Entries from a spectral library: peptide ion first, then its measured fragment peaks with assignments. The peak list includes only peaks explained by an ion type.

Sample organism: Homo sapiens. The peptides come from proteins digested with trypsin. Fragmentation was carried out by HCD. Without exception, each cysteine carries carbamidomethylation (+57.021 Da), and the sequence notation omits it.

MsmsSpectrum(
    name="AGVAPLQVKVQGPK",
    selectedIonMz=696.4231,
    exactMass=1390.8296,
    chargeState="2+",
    msms={129.102: (9, "y1-18"), 141.102: (6, "internal-AP-28"), 147.113: (4, "y1"), 155.082: (5, "internal-GP"), 169.097: (6, "internal-AP"), 183.149: (24, "internal-PL-28"), 200.139: (11, "a3"), 210.124: (3, "b3-18"), 211.144: (14, "internal-PL"), 226.155: (3, "y2-18"), 228.134: (91, "b3"), 228.170: (4, "internal-VK"), 242.150: (3, "internal-LQ"), 244.166: (9, "y2"), 268.165: (8, "internal-VAP"), 271.177: (17, "a4"), 282.182: (3, "internal-APL"), 299.171: (16, "b4"), 301.187: (18, "y3"), 325.187: (3, "internal-GVAP"), 339.202: (32, "internal-PLQ"), 356.229: (5, "internal-QVK"), 396.224: (4, "b5"), 410.240: (4, "internal-APLQ"), 411.233: (6, "y4-18"), 412.219: (7, "y4-17"), 429.245: (15, "y4"), 433.758: (8, "y8-17^2"), 438.270: (14, "internal-PLQV"), 442.271: (5, "y8^2"), 455.298: (3, "internal-QVKV"), 481.314: (4, "a6"), 498.813: (13, "y9^2"), 509.309: (5, "b6"), 528.314: (21, "y5"), 538.824: (5, "y10-17^2"), 547.340: (62, "y10^2"), 566.366: (6, "internal-PLQVK"), 582.858: (22, "y11^2"), 656.408: (33, "y6"), 665.434: (13, "internal-PLQVKV"), 755.476: (34, "y7"), 864.532: (3, "b9"), 866.509: (11, "y8-17"), 883.535: (35, "y8"), 996.619: (19, "y9"), 1076.650: (7, "y10-17"), 1093.672: (100, "y10"), 1164.711: (13, "y11")}
)
P(correct): 99%